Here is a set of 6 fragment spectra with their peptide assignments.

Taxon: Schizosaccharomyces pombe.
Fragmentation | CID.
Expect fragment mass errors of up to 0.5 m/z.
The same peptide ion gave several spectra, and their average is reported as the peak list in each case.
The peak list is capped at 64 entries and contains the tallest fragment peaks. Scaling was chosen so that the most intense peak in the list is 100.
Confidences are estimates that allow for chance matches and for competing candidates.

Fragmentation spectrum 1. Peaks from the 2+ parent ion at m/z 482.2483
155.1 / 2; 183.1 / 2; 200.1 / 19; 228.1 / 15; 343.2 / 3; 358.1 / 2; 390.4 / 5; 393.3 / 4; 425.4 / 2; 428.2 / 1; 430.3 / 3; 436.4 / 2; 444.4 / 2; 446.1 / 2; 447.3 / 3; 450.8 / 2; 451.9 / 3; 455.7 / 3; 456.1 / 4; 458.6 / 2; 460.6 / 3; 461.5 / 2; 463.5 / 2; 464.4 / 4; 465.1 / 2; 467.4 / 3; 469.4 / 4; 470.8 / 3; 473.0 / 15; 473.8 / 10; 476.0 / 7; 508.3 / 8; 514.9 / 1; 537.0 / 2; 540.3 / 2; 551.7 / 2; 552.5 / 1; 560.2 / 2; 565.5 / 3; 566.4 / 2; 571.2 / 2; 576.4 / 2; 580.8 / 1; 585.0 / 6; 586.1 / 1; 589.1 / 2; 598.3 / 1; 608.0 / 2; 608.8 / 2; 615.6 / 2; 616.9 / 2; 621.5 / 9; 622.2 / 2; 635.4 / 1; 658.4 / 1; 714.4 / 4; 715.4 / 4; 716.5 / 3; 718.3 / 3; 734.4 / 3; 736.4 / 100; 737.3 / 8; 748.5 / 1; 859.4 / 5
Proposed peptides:
1. NIDLDFAR, 99%
Explained intensity: 56%
Protein match: CRAL-TRIO domain-containing protein C365.01 (SPBC365.01, Q9UUC2)
Protein's organism: Schizosaccharomyces pombe
Fragment assignments:
155.1 / 2 n/a; 183.1 / 2 n/a; 200.1 / 19 a(2)+; 228.1 / 15 b(2)+; 343.2 / 3 b(3)+; 358.1 / 2 n/a; 390.4 / 5 n/a; 393.3 / 4 y(3)+; 425.4 / 2 y(7)++; 428.2 / 1 n/a; 430.3 / 3 n/a; 436.4 / 2 n/a; 444.4 / 2 n/a; 446.1 / 2 n/a; 447.3 / 3 n/a; 450.8 / 2 n/a; 451.9 / 3 n/a; 455.7 / 3 n/a; 456.1 / 4 n/a; 458.6 / 2 n/a; 460.6 / 3 n/a; 461.5 / 2 n/a; 463.5 / 2 n/a; 464.4 / 4 n/a; 465.1 / 2 n/a; 467.4 / 3 n/a; 469.4 / 4 n/a; 470.8 / 3 n/a; 473.0 / 15 parent-H2O++; 473.8 / 10 n/a; 476.0 / 7 n/a; 508.3 / 8 y(4)+; 514.9 / 1 n/a; 537.0 / 2 n/a; 540.3 / 2 n/a; 551.7 / 2 n/a; 552.5 / 1 n/a; 560.2 / 2 n/a; 565.5 / 3 n/a; 566.4 / 2 n/a; 571.2 / 2 n/a; 576.4 / 2 n/a; 580.8 / 1 n/a; 585.0 / 6 n/a; 586.1 / 1 n/a; 589.1 / 2 n/a; 598.3 / 1 n/a; 608.0 / 2 n/a; 608.8 / 2 n/a; 615.6 / 2 n/a; 616.9 / 2 n/a; 621.5 / 9 y(5)+; 622.2 / 2 n/a; 635.4 / 1 n/a; 658.4 / 1 n/a; 714.4 / 4 n/a; 715.4 / 4 n/a; 716.5 / 3 n/a; 718.3 / 3 n/a; 734.4 / 3 n/a; 736.4 / 100 y(6)+; 737.3 / 8 y(6)+ M+1; 748.5 / 1 n/a; 859.4 / 5 n/a

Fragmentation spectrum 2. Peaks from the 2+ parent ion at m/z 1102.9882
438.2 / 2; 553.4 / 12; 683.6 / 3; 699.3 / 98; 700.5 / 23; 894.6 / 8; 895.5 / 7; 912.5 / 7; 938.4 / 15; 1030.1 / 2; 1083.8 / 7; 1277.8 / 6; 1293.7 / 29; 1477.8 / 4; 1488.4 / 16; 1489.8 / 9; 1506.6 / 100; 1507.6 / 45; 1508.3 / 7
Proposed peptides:
1. NDTPGNEALPSHSSVPPNEDQ, 90%
Explained intensity: 79%
Protein match: Uncharacterized RNA-binding protein C25G10.01 (SPAC25G10.01, Q10422)
Protein's organism: Schizosaccharomyces pombe
Fragment assignments:
438.2 / 2 n/a; 553.4 / 12 n/a; 683.6 / 3 n/a; 699.3 / 98 y(6)+; 700.5 / 23 n/a; 894.6 / 8 b(9)-H2O+; 895.5 / 7 n/a; 912.5 / 7 b(9)+; 938.4 / 15 y(18)++; 1030.1 / 2 n/a; 1083.8 / 7 n/a; 1277.8 / 6 n/a; 1293.7 / 29 y(12)+; 1477.8 / 4 y(14)+; 1488.4 / 16 n/a; 1489.8 / 9 b(15)-NH3+; 1506.6 / 100 b(15)+; 1507.6 / 45 b(15)+ M+1; 1508.3 / 7 n/a

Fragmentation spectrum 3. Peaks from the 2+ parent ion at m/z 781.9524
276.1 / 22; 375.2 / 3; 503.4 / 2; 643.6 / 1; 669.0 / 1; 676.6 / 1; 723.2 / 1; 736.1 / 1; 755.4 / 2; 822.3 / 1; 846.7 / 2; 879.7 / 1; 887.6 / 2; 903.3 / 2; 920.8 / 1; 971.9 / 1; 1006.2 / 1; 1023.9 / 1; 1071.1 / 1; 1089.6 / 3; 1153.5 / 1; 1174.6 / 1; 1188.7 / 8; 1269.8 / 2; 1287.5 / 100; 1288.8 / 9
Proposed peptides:
1. LPPAIALVQSVVVPC(cam), 90%
Explained intensity: 80%
Protein match: Putative proline--tRNA ligase C19C7.06 (prs1, O60155)
Protein's organism: Schizosaccharomyces pombe
Fragment assignments:
276.1 / 22 y(2)+; 375.2 / 3 y(3)+; 503.4 / 2 n/a; 643.6 / 1 n/a; 669.0 / 1 n/a; 676.6 / 1 n/a; 723.2 / 1 n/a; 736.1 / 1 n/a; 755.4 / 2 n/a; 822.3 / 1 n/a; 846.7 / 2 n/a; 879.7 / 1 n/a; 887.6 / 2 n/a; 903.3 / 2 n/a; 920.8 / 1 n/a; 971.9 / 1 n/a; 1006.2 / 1 n/a; 1023.9 / 1 n/a; 1071.1 / 1 n/a; 1089.6 / 3 b(11)+; 1153.5 / 1 n/a; 1174.6 / 1 n/a; 1188.7 / 8 b(12)+; 1269.8 / 2 b(13)-H2O+; 1287.5 / 100 b(13)+; 1288.8 / 9 n/a

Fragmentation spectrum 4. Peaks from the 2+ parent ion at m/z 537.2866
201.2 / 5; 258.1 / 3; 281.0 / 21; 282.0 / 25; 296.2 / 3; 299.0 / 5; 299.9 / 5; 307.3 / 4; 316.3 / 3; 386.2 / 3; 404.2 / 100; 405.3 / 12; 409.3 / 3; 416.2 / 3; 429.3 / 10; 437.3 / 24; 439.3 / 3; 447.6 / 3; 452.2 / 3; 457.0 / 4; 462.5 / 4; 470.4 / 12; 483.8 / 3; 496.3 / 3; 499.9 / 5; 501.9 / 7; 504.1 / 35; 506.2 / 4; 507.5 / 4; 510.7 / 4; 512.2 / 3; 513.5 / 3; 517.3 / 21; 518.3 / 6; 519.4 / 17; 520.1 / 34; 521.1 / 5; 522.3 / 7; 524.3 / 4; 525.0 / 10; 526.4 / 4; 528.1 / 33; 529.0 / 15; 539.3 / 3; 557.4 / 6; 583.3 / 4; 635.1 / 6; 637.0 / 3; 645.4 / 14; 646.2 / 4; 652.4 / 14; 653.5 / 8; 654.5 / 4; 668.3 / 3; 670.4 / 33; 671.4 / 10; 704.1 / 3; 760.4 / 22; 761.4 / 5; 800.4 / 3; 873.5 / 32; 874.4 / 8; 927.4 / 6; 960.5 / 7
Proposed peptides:
1. LSLDQIPC(cam)K, 99%
Explained intensity: 56%
Protein match: DNA polymerase epsilon catalytic subunit A (pol2, P87154)
Protein's organism: Schizosaccharomyces pombe
Fragment assignments:
201.2 / 5 b(2)+; 258.1 / 3 n/a; 281.0 / 21 n/a; 282.0 / 25 n/a; 296.2 / 3 b(3)-H2O+; 299.0 / 5 n/a; 299.9 / 5 n/a; 307.3 / 4 y(2)+; 316.3 / 3 n/a; 386.2 / 3 y(3)-H2O+; 404.2 / 100 y(3)+; 405.3 / 12 y(3)+ M+1; 409.3 / 3 n/a; 416.2 / 3 n/a; 429.3 / 10 b(4)+; 437.3 / 24 y(7)++; 439.3 / 3 n/a; 447.6 / 3 n/a; 452.2 / 3 n/a; 457.0 / 4 n/a; 462.5 / 4 n/a; 470.4 / 12 n/a; 483.8 / 3 n/a; 496.3 / 3 n/a; 499.9 / 5 n/a; 501.9 / 7 n/a; 504.1 / 35 n/a; 506.2 / 4 n/a; 507.5 / 4 n/a; 510.7 / 4 n/a; 512.2 / 3 n/a; 513.5 / 3 n/a; 517.3 / 21 y(4)+; 518.3 / 6 y(4)+ M+1; 519.4 / 17 n/a; 520.1 / 34 n/a; 521.1 / 5 n/a; 522.3 / 7 n/a; 524.3 / 4 n/a; 525.0 / 10 n/a; 526.4 / 4 n/a; 528.1 / 33 parent-H2O++; 529.0 / 15 n/a; 539.3 / 3 b(5)-H2O+; 557.4 / 6 b(5)+; 583.3 / 4 n/a; 635.1 / 6 n/a; 637.0 / 3 n/a; 645.4 / 14 y(5)+; 646.2 / 4 n/a; 652.4 / 14 b(6)-H2O+; 653.5 / 8 n/a; 654.5 / 4 n/a; 668.3 / 3 n/a; 670.4 / 33 b(6)+; 671.4 / 10 b(6)+ M+1; 704.1 / 3 n/a; 760.4 / 22 y(6)+; 761.4 / 5 y(6)+ M+1; 800.4 / 3 n/a; 873.5 / 32 y(7)+; 874.4 / 8 y(7)+ M+1; 927.4 / 6 b(8)+; 960.5 / 7 y(8)+

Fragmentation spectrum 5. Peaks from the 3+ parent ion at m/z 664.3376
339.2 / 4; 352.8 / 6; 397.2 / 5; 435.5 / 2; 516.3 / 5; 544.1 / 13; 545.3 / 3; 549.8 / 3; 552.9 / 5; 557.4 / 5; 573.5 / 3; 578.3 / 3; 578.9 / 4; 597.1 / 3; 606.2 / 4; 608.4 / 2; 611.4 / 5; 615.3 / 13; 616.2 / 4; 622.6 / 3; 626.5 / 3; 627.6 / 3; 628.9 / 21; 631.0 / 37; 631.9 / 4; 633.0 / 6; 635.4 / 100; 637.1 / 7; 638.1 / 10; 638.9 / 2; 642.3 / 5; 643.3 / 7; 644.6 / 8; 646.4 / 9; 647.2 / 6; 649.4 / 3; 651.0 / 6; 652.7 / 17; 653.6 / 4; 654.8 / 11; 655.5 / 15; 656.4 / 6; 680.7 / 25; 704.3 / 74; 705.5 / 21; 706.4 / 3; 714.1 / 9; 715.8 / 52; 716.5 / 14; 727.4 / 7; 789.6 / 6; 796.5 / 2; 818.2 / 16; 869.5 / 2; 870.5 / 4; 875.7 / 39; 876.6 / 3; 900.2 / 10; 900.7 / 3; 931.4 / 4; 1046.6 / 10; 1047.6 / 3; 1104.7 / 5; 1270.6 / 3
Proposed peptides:
1. QIDGFAVRPTSDPGFIDR, 99%
Explained intensity: 59%
Protein match: CUB1 family protein C30C2.08 (SPAC30C2.08, Q9P6K3)
Protein's organism: Schizosaccharomyces pombe
Fragment assignments:
339.2 / 4 b(3)-H2O+; 352.8 / 6 n/a; 397.2 / 5 b(4)-NH3+; 435.5 / 2 n/a; 516.3 / 5 n/a; 544.1 / 13 b(5)-NH3+ or y(10)-H2O++; 545.3 / 3 n/a; 549.8 / 3 n/a; 552.9 / 5 y(10)++; 557.4 / 5 n/a; 573.5 / 3 n/a; 578.3 / 3 n/a; 578.9 / 4 n/a; 597.1 / 3 n/a; 606.2 / 4 n/a; 608.4 / 2 n/a; 611.4 / 5 n/a; 615.3 / 13 b(6)-NH3+; 616.2 / 4 b(6)-NH3+ M+1; 622.6 / 3 n/a; 626.5 / 3 n/a; 627.6 / 3 n/a; 628.9 / 21 n/a; 631.0 / 37 y(11)++; 631.9 / 4 n/a; 633.0 / 6 n/a; 635.4 / 100 b(12)-H2O++; 637.1 / 7 n/a; 638.1 / 10 n/a; 638.9 / 2 n/a; 642.3 / 5 n/a; 643.3 / 7 n/a; 644.6 / 8 n/a; 646.4 / 9 n/a; 647.2 / 6 n/a; 649.4 / 3 n/a; 651.0 / 6 n/a; 652.7 / 17 n/a; 653.6 / 4 n/a; 654.8 / 11 n/a; 655.5 / 15 n/a; 656.4 / 6 n/a; 680.7 / 25 y(12)++; 704.3 / 74 y(6)+; 705.5 / 21 n/a; 706.4 / 3 n/a; 714.1 / 9 n/a; 715.8 / 52 y(13)++; 716.5 / 14 n/a; 727.4 / 7 n/a; 789.6 / 6 y(14)++; 796.5 / 2 n/a; 818.2 / 16 y(15)++; 869.5 / 2 b(8)-H2O+; 870.5 / 4 b(8)-NH3+; 875.7 / 39 y(16)++; 876.6 / 3 n/a; 900.2 / 10 b(17)-H2O++; 900.7 / 3 n/a; 931.4 / 4 n/a; 1046.6 / 10 n/a; 1047.6 / 3 n/a; 1104.7 / 5 y(10)+; 1270.6 / 3 n/a

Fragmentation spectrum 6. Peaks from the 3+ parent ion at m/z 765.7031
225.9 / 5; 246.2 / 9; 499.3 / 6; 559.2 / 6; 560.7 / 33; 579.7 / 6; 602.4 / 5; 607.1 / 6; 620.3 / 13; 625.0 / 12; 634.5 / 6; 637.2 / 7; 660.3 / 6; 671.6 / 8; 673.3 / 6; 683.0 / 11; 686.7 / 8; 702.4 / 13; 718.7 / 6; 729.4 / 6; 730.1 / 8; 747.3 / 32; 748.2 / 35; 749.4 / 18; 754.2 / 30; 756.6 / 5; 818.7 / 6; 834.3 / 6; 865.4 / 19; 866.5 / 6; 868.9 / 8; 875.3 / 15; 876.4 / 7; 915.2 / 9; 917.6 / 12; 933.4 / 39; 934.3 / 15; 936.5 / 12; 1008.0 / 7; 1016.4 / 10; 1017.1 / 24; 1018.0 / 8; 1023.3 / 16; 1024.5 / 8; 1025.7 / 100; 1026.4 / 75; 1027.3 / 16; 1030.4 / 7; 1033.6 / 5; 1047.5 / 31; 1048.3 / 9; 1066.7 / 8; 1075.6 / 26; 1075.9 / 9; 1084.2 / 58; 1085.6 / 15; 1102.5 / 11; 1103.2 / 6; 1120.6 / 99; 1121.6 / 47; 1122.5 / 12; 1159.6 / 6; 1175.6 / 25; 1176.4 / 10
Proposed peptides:
1. KDGEETSSVNKPSASSTQTDVK, 99%
Explained intensity: 63%
Protein match: Uncharacterized zinc transporter P8A3.03 (SPAP8A3.03, Q9UT11)
Protein's organism: Schizosaccharomyces pombe
Fragment assignments:
225.9 / 5 n/a; 246.2 / 9 y(2)+; 499.3 / 6 n/a; 559.2 / 6 b(5)+; 560.7 / 33 y(11)++; 579.7 / 6 n/a; 602.4 / 5 n/a; 607.1 / 6 n/a; 620.3 / 13 n/a; 625.0 / 12 y(12)++; 634.5 / 6 n/a; 637.2 / 7 n/a; 660.3 / 6 b(6)+; 671.6 / 8 n/a; 673.3 / 6 n/a; 683.0 / 11 n/a; 686.7 / 8 n/a; 702.4 / 13 n/a; 718.7 / 6 n/a; 729.4 / 6 b(7)-H2O+; 730.1 / 8 n/a; 747.3 / 32 b(7)+; 748.2 / 35 n/a; 749.4 / 18 n/a; 754.2 / 30 n/a; 756.6 / 5 n/a; 818.7 / 6 y(16)++; 834.3 / 6 b(8)+; 865.4 / 19 y(8)+; 866.5 / 6 y(8)+ M+1; 868.9 / 8 y(17)++; 875.3 / 15 n/a; 876.4 / 7 n/a; 915.2 / 9 n/a; 917.6 / 12 b(18)++; 933.4 / 39 b(9)+; 934.3 / 15 b(9)+ M+1; 936.5 / 12 y(9)+; 1008.0 / 7 n/a; 1016.4 / 10 n/a; 1017.1 / 24 n/a; 1018.0 / 8 n/a; 1023.3 / 16 n/a; 1024.5 / 8 n/a; 1025.7 / 100 b(20)++; 1026.4 / 75 y(20)++; 1027.3 / 16 n/a; 1030.4 / 7 b(10)-NH3+; 1033.6 / 5 n/a; 1047.5 / 31 b(10)+; 1048.3 / 9 b(10)+ M+1; 1066.7 / 8 n/a; 1075.6 / 26 n/a; 1075.9 / 9 n/a; 1084.2 / 58 y(21)++; 1085.6 / 15 n/a; 1102.5 / 11 y(11)-H2O+; 1103.2 / 6 n/a; 1120.6 / 99 y(11)+; 1121.6 / 47 y(11)+ M+1; 1122.5 / 12 n/a; 1159.6 / 6 n/a; 1175.6 / 25 b(11)+; 1176.4 / 10 b(11)+ M+1